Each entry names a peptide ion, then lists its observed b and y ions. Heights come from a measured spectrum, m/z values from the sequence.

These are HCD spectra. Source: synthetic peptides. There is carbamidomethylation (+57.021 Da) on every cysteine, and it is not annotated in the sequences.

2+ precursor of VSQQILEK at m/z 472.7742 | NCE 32
147.113;29[y(1)+] 187.108;27[b(2)+] 276.155;22[y(2)+] 315.166;1[b(3)+]
379.724;4[y(6)++] 389.239;41[y(3)+] 423.240;6[y(7)++] 443.225;4[b(4)+]
502.324;28[y(4)+] 556.309;3[b(5)+] 630.382;33[y(5)+] 758.441;31[y(6)+]
845.473;100[y(7)+]

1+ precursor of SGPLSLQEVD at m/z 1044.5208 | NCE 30
233.113;25[y(2)+] 242.114;88[b(3)+] 355.198;67[b(4)+] 362.156;21[y(3)+]
442.230;93[b(5)+] 490.214;46[y(4)+] 555.314;70[b(6)+] 603.298;25[y(5)+]
683.372;61[b(7)+] 812.415;100[b(8)+] 900.467;40[y(8)+] 911.483;49[b(9)+]

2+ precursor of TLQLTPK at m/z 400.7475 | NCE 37
147.113;19[y(1)+] 215.139;12[b(2)+] 244.166;100[y(2)+] 343.198;14[b(3)+]
345.213;21[y(3)+] 458.297;4[y(4)+] 586.356;10[y(5)+] 699.440;2[y(6)+]

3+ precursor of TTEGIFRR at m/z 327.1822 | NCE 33
166.114;3[y(2)++] 175.119;100[y(1)+] 203.103;42[b(2)+] 239.648;10[y(3)++]
296.190;10[y(4)++] 324.701;72[y(5)++] 331.220;4[y(2)+] 389.222;54[y(6)++]
439.746;45[y(7)++] 478.288;9[y(3)+] 648.394;11[y(5)+]

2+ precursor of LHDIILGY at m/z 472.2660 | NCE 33
182.081;100[y(1)+] 239.103;67[y(2)+] 251.150;27[b(2)+] 352.187;4[y(3)+]
366.177;64[b(3)+] 479.261;79[b(4)+] 592.345;53[b(5)+] 705.429;11[b(6)+]
762.451;7[b(7)+]

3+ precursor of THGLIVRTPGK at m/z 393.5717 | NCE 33
147.113;29[y(1)+] 204.134;13[y(2)+] 239.114;100[b(2)+] 296.135;20[b(3)+]
301.187;23[y(3)+] 329.206;4[y(6)++] 385.748;33[y(7)++] 389.240;17[b(7)++]
402.235;8[y(4)+] 409.219;15[b(4)+] 439.764;7[b(8)++] 442.290;9[y(8)++]
470.801;39[y(9)++] 488.290;1[b(9)++] 516.801;6[b(10)++] 522.303;7[b(5)+]
558.336;26[y(5)+] 657.404;70[y(6)+] 770.488;46[y(7)+] 777.473;2[b(7)+]
883.572;3[y(8)+] 940.594;6[y(9)+]

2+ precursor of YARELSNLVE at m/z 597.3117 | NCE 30
148.060;32[y(1)+] 235.108;1[b(2)+] 247.129;31[y(2)+] 391.209;4[b(3)+]
417.709;18[b(7)++] 474.256;22[y(4)+] 520.251;3[b(4)+] 633.336;6[b(5)+]
720.367;8[b(6)+] 834.410;75[b(7)+] 947.495;100[b(8)+] 1046.563;15[b(9)+]

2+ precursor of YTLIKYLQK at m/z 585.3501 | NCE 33
147.113;50[y(1)+] 265.118;88[b(2)+] 275.171;28[y(2)+] 340.211;8[y(5)++]
378.202;23[b(3)+] 388.255;35[y(3)+] 396.753;15[y(6)++] 453.295;52[y(7)++]
491.286;10[b(4)+] 503.818;67[y(8)++] 551.319;71[y(4)+] 619.381;11[b(5)+]
679.414;100[y(5)+] 782.445;13[b(6)+] 792.498;77[y(6)+] 895.529;10[b(7)+]
905.582;67[y(7)+] 1006.630;24[y(8)+] 1023.587;3[b(8)+]

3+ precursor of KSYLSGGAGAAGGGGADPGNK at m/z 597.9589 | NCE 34
147.113;2[y(1)+] 261.156;4[y(2)+] 301.151;1[y(6)++] 318.177;5[y(3)+]
347.182;1[b(7)++] 358.172;2[y(8)++] 382.701;3[b(8)++] 386.683;2[y(9)++]
411.211;5[b(9)++] 415.230;100[y(4)+] 446.730;3[b(10)++] 482.248;2[b(11)++]
492.282;4[b(4)+] 510.759;1[b(12)++] 530.257;9[y(5)+] 579.314;1[b(5)+]
601.294;6[y(6)+] 636.335;1[b(6)+] 658.315;11[y(7)+] 693.357;6[b(7)+]
715.337;13[y(8)+] 764.394;3[b(8)+] 772.358;13[y(9)+] 821.415;29[b(9)+]
829.380;25[y(10)+] 892.452;31[b(10)+] 900.417;5[y(11)+] 963.489;5[b(11)+]
1020.511;1[b(12)+]

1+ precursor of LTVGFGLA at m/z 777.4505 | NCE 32
203.139;66[y(2)+] 215.139;100[b(2)+] 260.160;66[y(3)+] 371.229;82[b(4)+]
407.229;39[y(4)+] 464.250;31[y(5)+] 518.297;29[b(5)+] 563.319;55[y(6)+]
575.319;47[b(6)+]